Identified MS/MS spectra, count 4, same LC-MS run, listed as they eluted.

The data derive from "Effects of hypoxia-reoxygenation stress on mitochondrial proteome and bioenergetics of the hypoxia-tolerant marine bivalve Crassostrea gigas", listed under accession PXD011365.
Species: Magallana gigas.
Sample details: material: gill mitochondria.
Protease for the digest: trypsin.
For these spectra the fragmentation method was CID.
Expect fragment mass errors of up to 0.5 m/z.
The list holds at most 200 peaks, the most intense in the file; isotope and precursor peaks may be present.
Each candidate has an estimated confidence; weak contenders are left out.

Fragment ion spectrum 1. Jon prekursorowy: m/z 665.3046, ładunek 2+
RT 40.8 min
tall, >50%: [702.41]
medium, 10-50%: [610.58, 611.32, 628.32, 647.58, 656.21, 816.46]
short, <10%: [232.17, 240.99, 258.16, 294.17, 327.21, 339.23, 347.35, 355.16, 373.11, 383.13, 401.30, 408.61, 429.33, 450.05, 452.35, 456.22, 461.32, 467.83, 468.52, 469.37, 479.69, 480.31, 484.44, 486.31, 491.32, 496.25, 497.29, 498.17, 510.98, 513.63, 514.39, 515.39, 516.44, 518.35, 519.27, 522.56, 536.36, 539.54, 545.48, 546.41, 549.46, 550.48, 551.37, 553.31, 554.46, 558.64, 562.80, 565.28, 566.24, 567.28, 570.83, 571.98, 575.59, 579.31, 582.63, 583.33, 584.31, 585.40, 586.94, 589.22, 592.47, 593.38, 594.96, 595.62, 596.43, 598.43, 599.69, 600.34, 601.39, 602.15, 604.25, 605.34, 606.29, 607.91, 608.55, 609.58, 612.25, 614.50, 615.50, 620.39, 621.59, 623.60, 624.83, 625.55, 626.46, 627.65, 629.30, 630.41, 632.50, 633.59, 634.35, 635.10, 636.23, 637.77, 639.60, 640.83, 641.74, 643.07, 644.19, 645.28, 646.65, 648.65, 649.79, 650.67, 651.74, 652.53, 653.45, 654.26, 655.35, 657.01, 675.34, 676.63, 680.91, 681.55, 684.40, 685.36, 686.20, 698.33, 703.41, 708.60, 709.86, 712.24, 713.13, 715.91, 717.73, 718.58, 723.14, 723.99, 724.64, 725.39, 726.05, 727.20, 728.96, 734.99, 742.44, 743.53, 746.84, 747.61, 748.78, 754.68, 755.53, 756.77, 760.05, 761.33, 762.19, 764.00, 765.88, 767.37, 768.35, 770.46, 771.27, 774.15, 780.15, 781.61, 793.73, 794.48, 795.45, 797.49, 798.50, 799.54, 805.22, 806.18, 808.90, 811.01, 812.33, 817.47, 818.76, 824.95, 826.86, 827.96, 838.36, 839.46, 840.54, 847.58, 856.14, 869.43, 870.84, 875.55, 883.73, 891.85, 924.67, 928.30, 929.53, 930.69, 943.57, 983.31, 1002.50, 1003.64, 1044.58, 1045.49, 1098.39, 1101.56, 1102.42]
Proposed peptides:
* N[Deamidated]GIDLNPSGNDGR	0.95
PTMs: deamidation on N1 | Formula: C52H84N18O23 | Share of listed intensity explained: 46% | Backbone bonds with an ion: 7 of 12 | Taxon: Magallana gigas | Order not shown by the fragments: N1-I3, G9-D11, G12-R13
Labelled peaks: 232.17: y2, 401.30: b4, 486.31: a5, 496.25: b5-H2O, 514.39: b5, 515.39: b5 iso1, 518.35: y5, 519.27: y5 iso1, 600.34: a6, 611.32: b6-NH3, 612.25: b6-NH3 iso1, 628.32: b6, 629.30: b6 iso1, 656.21: precursor-H2O(2+), 684.40: y7-H2O, 702.41: y7, 703.41: y7 iso1, 725.39: b7, 816.46: y8, 817.47: y8 iso1, 929.53: y9, 930.69: y9 iso1, 1044.58: y10, 1045.49: y10 iso1

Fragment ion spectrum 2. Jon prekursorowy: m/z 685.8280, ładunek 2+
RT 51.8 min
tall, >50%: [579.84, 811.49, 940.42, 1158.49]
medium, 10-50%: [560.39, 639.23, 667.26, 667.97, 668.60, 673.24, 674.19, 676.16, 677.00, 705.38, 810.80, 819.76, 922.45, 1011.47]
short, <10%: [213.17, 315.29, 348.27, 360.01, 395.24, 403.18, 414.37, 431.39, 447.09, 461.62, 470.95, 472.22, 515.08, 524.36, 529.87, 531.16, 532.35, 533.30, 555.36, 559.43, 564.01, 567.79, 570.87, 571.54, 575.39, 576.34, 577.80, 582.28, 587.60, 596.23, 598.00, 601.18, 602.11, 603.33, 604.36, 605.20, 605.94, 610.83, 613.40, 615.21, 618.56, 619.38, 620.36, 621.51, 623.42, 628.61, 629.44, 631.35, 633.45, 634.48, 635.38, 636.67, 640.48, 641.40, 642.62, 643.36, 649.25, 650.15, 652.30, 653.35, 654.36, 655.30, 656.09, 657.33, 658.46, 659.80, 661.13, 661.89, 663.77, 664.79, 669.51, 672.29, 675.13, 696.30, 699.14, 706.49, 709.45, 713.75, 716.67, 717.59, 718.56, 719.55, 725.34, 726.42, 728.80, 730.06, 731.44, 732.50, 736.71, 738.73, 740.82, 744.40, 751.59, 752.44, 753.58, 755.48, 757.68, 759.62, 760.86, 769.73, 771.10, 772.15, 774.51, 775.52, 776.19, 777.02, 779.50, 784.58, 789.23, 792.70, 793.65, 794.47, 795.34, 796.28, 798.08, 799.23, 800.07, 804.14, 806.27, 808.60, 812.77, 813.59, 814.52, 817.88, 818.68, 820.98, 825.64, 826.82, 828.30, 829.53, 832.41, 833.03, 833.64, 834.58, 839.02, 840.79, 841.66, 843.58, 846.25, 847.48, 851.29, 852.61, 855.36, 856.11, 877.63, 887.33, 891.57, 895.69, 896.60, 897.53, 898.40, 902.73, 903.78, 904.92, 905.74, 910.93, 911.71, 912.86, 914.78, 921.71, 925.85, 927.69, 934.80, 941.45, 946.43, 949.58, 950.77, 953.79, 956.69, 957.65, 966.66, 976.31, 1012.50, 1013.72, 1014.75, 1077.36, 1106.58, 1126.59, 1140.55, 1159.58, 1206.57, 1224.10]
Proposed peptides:
* IVFAEN[Deamidated]GDETFK	0.98
PTMs: deamidation on N6 | Formula: C62H91N13O22 | Share of listed intensity explained: 34% | Backbone bonds with an ion: 8 of 11 | Order not shown by the fragments: I1-V2, T10-K12
Labelled peaks: 213.17: b2, 395.24: y3, 524.36: y4, 532.35: a5, 560.39: b5, 579.84: y10(2+), 639.23: y5, 658.46: b6-NH3, 696.30: y6, 811.49: y7, 847.48: b8, 922.45: y8-H2O, 940.42: y8, 941.45: y8 iso1, 1011.47: y9, 1012.50: y9 iso1, 1140.55: y10-H2O, 1158.49: y10, 1159.58: y10 iso1, 1206.57: b11-H2O

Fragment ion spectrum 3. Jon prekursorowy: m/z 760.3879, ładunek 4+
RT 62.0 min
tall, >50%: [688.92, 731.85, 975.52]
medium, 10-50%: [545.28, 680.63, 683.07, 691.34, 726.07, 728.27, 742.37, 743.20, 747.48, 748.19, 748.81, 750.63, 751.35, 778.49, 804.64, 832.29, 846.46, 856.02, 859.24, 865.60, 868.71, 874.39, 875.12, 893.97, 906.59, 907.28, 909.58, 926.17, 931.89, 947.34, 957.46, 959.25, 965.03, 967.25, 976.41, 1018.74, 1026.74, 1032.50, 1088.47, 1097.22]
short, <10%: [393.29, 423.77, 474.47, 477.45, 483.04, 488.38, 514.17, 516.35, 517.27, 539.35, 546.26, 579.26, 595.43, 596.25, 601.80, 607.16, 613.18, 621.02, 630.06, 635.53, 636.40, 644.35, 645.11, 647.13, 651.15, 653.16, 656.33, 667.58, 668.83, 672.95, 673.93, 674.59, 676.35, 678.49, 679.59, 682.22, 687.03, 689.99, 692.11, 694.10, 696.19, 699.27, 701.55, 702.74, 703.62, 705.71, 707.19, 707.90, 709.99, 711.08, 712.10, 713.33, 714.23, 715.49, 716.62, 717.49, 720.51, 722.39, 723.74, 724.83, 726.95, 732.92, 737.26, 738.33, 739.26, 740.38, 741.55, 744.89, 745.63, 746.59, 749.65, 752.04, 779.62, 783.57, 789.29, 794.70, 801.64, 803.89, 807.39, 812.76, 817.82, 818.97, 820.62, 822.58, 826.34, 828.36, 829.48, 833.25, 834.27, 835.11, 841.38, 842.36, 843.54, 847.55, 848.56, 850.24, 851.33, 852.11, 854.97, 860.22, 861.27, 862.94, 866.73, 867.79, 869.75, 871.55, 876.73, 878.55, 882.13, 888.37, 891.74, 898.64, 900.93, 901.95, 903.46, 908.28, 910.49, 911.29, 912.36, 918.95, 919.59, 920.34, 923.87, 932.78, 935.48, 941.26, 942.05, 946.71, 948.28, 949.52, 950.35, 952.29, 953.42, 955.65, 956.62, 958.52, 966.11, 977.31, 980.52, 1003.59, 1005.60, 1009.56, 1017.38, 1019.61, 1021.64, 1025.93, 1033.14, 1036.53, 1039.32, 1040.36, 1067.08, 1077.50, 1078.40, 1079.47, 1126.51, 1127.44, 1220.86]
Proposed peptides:
* FRGHLDNISNNLLIGATNIEN[Deamidated]GEANNVK	0.95
PTMs: deamidation on N21 | Formula: C129H208N40O45 | Share of listed intensity explained: 27% | Backbone bonds with an ion: 9 of 27 | Order not shown by the fragments: F1-L12, G15-A16, T17-I19, N21-G22, N25-K28
Labelled peaks: 545.28: y5, 546.26: y5 iso1, 674.59: y6, 688.92: b19(3+), 691.34: b12(2+), 716.62: y14(2+), 731.85: b20(3+), 748.19: b13(2+), 804.64: b14(2+), 832.29: b23(3+), 846.46: y8, 847.55: y8 iso1, 856.02: b24(3+), 868.71: b16(2+), 957.46: y9-H2O, 958.52: y9-H2O iso1, 967.25: b18-H2O(2+), 975.52: y9, 1032.50: b19(2+), 1097.22: b20(2+)

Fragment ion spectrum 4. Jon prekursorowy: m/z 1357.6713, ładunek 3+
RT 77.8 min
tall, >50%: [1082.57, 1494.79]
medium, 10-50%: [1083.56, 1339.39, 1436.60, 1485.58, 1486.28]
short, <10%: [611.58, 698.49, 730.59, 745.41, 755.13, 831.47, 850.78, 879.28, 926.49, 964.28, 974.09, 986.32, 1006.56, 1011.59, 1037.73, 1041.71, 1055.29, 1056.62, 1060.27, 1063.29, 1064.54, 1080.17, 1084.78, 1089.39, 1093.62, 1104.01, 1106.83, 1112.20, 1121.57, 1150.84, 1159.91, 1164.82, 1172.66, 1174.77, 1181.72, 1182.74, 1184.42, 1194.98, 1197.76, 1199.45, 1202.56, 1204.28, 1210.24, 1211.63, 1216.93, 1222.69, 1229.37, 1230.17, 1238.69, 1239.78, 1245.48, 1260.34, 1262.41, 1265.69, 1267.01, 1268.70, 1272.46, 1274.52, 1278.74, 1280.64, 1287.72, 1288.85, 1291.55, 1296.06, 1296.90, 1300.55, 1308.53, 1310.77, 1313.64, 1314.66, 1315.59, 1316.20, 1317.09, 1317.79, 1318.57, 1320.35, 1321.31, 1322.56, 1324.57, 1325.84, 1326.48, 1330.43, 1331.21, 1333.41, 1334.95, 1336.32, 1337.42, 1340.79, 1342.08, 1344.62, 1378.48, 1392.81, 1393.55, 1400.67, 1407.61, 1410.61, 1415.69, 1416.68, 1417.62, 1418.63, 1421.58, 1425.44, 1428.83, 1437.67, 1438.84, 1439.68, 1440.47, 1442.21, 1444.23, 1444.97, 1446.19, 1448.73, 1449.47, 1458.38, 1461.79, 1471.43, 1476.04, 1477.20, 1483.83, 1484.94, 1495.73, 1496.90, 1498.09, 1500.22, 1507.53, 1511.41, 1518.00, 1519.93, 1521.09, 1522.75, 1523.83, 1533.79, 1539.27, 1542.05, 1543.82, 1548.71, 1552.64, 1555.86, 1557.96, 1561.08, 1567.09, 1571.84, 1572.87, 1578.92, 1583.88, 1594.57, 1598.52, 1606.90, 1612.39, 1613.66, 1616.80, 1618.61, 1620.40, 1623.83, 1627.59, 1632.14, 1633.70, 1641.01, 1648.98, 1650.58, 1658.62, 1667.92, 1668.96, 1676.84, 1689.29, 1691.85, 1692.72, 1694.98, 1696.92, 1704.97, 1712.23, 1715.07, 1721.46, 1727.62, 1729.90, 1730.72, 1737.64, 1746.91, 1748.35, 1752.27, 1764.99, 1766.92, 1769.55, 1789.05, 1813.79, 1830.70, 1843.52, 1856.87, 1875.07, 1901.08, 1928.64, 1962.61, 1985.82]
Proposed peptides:
* EMVEDRAEELSFPVSVIEYFQGYLGVPPGGYPEPLR picked at isotope +1	0.90
PTMs: none | Formula: C187H277N43O57S | Share of listed intensity explained: 34% | Backbone bonds with an ion: 6 of 35 | Order not shown by the fragments: E1-E9, S11-F12, P13-Q21, G22-L24, G25-V26, P27-R36
Labelled peaks: 1064.54: y10-H2O, 1082.57: y10, 1083.56: y10 iso1, 1089.39: b9, 1202.56: b10, 1238.69: y12, 1239.78: y12 iso1, 1317.79: y24(2+), 1436.60: b12, 1437.67: b12 iso1, 1485.58: b26-H2O(2+), 1494.79: b26(2+), 1571.84: y15, 1572.87: y15 iso1